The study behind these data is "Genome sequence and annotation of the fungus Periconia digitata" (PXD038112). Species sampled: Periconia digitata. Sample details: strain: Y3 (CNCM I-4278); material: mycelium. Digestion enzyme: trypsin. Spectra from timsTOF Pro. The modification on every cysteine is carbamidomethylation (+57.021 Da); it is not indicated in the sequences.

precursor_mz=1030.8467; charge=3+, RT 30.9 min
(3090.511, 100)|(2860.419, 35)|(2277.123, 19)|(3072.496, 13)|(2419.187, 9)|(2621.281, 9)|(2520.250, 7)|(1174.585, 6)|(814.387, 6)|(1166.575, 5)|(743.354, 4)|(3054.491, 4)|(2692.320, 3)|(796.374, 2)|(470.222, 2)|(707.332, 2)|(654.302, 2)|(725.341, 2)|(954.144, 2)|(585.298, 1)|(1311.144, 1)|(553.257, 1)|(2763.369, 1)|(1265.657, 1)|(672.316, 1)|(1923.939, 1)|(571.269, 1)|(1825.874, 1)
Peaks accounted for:
b5: 470.222
b6-H2O: 553.257
b6: 571.269
b7-H2O: 654.302
b7: 672.316
b8-H2O: 725.341
b8: 743.354
b9-H2O: 796.374
b9: 814.387
y29³⁺: 954.144
y11: 1166.575
y23²⁺: 1174.585
y26²⁺: 1311.144
b19: 1825.874
y22: 2277.123
y24: 2419.187
y25: 2520.250
y26: 2621.281
b28: 2692.320
y28: 2763.369
y29: 2860.419
precursor: 3090.511
Best match: ETPAATTAAPTEQATIGDVVPDAVTVGQDHK - 90%
Modified residues: none | Elemental formula: C131H212N36O50 | Monoisotopic mass: 3089.5153 Da | Precursor error: +1.0 ppm | Bonds covered: 10 of 30 | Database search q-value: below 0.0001 | From protein: PH domain-containing protein (PDIGIT_LOCUS1095, A0A9W4U303) | Organism: Periconia digitata | Precursor neutral mass: 3089.518 Da